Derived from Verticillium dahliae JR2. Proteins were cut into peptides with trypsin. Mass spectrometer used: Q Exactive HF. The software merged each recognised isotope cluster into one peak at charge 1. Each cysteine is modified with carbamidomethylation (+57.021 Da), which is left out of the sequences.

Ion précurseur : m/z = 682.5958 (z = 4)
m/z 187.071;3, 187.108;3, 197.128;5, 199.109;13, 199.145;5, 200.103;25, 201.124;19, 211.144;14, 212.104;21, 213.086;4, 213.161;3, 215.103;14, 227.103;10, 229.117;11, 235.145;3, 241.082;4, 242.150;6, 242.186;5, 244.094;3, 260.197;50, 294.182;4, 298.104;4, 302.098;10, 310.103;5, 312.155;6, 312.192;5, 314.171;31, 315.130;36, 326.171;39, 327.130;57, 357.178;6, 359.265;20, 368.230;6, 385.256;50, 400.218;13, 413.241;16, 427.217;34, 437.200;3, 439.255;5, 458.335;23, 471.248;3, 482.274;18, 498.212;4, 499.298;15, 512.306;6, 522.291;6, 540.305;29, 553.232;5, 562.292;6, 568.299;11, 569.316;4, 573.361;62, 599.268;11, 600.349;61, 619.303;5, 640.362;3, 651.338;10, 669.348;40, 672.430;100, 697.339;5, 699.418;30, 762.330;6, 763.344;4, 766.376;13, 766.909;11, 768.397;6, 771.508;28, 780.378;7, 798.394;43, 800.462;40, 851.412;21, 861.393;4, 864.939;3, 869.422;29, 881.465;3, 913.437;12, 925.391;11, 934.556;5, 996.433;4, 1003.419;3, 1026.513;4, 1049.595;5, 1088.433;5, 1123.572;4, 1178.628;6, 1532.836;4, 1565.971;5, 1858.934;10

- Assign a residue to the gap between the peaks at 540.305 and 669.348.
  The match is glutamate (E): gap 129.043, residue mass 129.043.

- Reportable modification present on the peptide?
  Modifications to report: none.

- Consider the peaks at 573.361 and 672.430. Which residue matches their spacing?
  They sit 99.069 apart, and that matches valine (V) (residue mass 99.068).

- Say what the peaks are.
  - 672.430: y6
- 573.361: y5
- 327.130: int PND
- 260.197: y2
- 798.394: b7
- 669.348: b6
- 326.171: int PID
- 427.217: b4
- 314.171: int VVD
- 540.305: b5
- 869.422: b8
- 771.508: y7
- 458.335: y4
- 212.104: int PN
- 851.412: b8-H2O
- 359.265: y3
- 201.124: int ID-CO
- 413.241: int VVDV
- 211.144: int PI
- 215.103: int VD
- 199.109: b2
- 766.376: b14-H2O^2
- 766.909: y13^2
- 229.117: int ID
- 568.299: int PIDLE
- 599.268: int PEKED
- 227.103: int PE
- 651.338: b6-H2O
- 1858.934: y16
- 780.378: b7-H2O
- 522.291: b5-H2O
- 512.306: a5
- 1178.628: y10
- 762.330: int PEKEDY
- 242.186: y2-H2O
- 1049.595: y9
- 199.145: int VV
- 697.339: int PIDLEE
- 934.556: y8
- 439.255: int PIDL
- 312.192: b3
- 1532.836: y13
- 294.182: b3-H2O
- 213.086: int DP
- 881.465: y15^2
- 471.248: int IDLE
- 213.161: int VL
- 187.108: int VD-CO

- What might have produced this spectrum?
  TPIDLEEAPNDPEKEDYVVDVVLK
Assignment confidence: confident, 99%

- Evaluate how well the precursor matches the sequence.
  The computed m/z is 682.5957; the error is therefore +0.1 ppm.

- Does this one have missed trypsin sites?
  1, on the C-terminal side of K14.

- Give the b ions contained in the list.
  b2, b3, b4, b5, b6, b7 and b8.